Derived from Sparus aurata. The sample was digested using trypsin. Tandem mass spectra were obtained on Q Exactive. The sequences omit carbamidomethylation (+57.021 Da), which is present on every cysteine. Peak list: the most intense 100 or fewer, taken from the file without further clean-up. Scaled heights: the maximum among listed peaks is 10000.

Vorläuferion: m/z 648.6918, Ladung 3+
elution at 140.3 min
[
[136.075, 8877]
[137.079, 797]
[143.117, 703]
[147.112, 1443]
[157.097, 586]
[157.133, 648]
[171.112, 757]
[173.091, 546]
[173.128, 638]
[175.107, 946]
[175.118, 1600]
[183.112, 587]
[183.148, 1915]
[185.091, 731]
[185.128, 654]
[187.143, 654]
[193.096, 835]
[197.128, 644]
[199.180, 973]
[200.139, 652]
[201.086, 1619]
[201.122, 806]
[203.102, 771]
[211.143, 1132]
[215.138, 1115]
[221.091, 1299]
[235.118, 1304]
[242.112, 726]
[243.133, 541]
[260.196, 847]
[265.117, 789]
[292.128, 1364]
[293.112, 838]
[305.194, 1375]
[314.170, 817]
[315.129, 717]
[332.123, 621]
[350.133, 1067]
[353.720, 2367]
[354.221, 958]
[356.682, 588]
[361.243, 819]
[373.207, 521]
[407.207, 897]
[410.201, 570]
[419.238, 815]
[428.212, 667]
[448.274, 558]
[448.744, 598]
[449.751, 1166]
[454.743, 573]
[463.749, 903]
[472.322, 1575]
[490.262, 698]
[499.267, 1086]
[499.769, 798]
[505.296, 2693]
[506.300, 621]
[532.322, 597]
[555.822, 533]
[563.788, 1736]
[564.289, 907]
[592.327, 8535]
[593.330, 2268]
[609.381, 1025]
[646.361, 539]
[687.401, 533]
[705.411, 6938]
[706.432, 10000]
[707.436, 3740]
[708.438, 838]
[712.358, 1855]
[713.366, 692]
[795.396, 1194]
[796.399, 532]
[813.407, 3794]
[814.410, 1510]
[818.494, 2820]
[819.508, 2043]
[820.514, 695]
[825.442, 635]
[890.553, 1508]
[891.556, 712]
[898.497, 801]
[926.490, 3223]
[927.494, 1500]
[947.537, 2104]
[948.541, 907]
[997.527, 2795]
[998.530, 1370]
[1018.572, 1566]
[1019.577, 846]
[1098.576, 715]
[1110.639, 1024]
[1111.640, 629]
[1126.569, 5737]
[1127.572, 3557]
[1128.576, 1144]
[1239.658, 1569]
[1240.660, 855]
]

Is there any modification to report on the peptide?
The answer is no.

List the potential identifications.
* TPIREDTLAELLSGSTLK - 99%

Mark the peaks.
y1	147.112
y2	260.196
y3	361.243
y4	448.274
y5	505.296
y6	592.327
y7	705.411
y8	818.494
y9	947.537
y10	1018.572
b6	712.358
b6^2+	356.682
b7	813.407
b7^2+	407.207
b8	926.490
b8^2+	463.749
b9	997.527
b9^2+	499.267
b10	1126.569
b10^2+	563.788
b11	1239.658
y7-18	687.401
b7-18	795.396
b8-18^2+	454.743
b9-18^2+	490.262
a2	171.112
a8	898.497
a10	1098.576
internal LA-28	157.133
internal AE-28	173.091
internal LS-28	173.128
internal LS-18	183.112
internal PI-28	183.148
internal LA	185.128
internal TL-28	187.143
internal TL-18	197.128
internal AE	201.086
internal LS	201.122
internal PI	211.143
internal TL	215.138
internal EL	243.133
internal LAE	314.170
b9^2+ isotope	499.769
y5 isotope	506.300
b10^2+ isotope	564.289
y6 isotope	593.330
b6 isotope	713.366
b7-18 isotope	796.399
b7 isotope	814.410
b8 isotope	927.494
y9 isotope	948.541
b9 isotope	998.530
y10 isotope	1019.577
b10 isotope	1127.572
b10 2nd isotope	1128.576
b11 isotope	1240.660

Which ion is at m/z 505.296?
At m/z 505.296: y5, corresponding to the last 5 residues (GSTLK), charge 1+.

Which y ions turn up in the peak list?
y1, y2, y3, y4, y5, y6, y7, y8, y9 and y10.

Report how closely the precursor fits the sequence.
From the calculated m/z, 648.6931, an error of -2.0 ppm follows.